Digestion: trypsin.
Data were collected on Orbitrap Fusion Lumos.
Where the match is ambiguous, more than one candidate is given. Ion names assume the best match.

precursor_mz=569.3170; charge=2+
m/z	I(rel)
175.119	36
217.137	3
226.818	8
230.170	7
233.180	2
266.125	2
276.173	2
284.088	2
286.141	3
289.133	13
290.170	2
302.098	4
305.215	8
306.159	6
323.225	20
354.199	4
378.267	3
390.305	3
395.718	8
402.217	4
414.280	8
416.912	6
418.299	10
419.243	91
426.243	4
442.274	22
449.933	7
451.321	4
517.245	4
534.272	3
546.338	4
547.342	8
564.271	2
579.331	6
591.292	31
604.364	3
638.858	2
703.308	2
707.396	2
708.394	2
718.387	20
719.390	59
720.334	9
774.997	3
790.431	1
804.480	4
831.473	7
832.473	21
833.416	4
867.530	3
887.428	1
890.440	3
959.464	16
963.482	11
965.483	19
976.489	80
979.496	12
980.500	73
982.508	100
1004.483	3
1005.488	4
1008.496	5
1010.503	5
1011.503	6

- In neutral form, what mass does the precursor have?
  1136.619 Da; that is (m/z − 1.00728) times 2.

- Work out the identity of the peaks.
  {"175.119": "y1 +R", "306.159": "y2 +M", "419.243": "y3 +L", "534.272": "y4 +D", "591.292": "y5 +G", "720.334": "y6 +E", "418.299": "b1 +(+304.21)-L", "547.342": "b2 +E", "604.364": "b3 +G", "719.390": "b4 +D", "832.473": "b5 +L", "289.133": "y2-17", "402.217": "y3-17", "517.245": "y4-17", "703.308": "y6-17", "390.305": "a1", "804.480": "a5", "284.088": "int EGD-18", "286.141": "int GDL", "302.098": "int EGD", "305.215": "intact tag"}

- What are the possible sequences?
  (+304.21)-LEGDLMR
Estimated probability: 0.99
Alternatives: nothing close

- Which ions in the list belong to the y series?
  y1, y2, y3, y4, y5 and y6.

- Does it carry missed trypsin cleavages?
  Zero missed sites.

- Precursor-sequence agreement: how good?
  Error +0.9 ppm vs. calculated m/z 569.3165.

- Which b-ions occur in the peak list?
  b1, b2, b3, b4 and b5.